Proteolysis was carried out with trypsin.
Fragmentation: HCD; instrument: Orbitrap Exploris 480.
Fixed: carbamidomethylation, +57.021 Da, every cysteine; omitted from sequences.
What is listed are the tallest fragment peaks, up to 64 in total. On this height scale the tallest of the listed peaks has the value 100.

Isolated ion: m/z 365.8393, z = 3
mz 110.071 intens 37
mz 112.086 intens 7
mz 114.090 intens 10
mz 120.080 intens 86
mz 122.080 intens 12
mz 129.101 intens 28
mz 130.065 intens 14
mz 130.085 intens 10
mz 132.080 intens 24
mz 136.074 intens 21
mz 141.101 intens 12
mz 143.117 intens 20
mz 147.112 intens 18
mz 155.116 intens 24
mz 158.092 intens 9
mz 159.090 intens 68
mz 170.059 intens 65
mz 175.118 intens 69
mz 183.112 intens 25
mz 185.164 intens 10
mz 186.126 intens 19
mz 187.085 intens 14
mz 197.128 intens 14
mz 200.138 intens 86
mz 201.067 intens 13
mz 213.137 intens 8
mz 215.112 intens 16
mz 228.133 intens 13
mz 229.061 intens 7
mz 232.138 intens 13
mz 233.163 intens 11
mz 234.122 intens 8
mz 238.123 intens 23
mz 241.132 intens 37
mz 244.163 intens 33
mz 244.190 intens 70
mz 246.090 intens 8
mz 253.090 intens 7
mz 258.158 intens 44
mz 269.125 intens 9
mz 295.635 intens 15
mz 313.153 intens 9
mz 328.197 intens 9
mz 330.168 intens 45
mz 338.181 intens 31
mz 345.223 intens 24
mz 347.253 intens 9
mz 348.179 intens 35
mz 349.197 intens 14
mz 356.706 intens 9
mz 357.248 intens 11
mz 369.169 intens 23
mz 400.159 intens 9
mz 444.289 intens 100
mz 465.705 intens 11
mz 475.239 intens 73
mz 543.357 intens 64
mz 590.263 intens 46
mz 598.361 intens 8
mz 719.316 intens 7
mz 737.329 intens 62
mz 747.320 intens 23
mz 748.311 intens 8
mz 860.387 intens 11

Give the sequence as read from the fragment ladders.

Charge 3+ and m/z 365.8393 put the neutral mass of the precursor at 1094.496 Da.

From a start of water plus a proton (19.018), the y ions read from the C-terminal end:
y1 175.118: +156.100 = R
y2 338.181: +163.063 = Y
y3 475.239: +137.058 = H
y4 590.263: +115.024 = D
y5 737.329: +147.066 = F
From the last y ion up to MH+: 358.17 = a stretch that the mass alone does not identify

Sequence with mass gaps: [358.17 Da]FDHYR.

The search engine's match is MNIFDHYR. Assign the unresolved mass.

The gap of 358.17 is MNI, calculated 358.167.
Whole peptide: calculated 1094.497 Da, measured 1094.496.

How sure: 0.99
What each peak is: 110.071 -> immonium H, 112.086 -> immonium R-NH3, 120.080 -> immonium F, 136.074 -> immonium Y, 158.092 -> y1-NH3, 175.118 -> y1, 229.061 -> b2-NH3, 238.123 -> y3++, 246.090 -> b2, 295.635 -> y4++, 338.181 -> y2, 369.169 -> y5++, 400.159 -> int FDH, 475.239 -> y3, 590.263 -> y4, 719.316 -> y5-H2O, 737.329 -> y5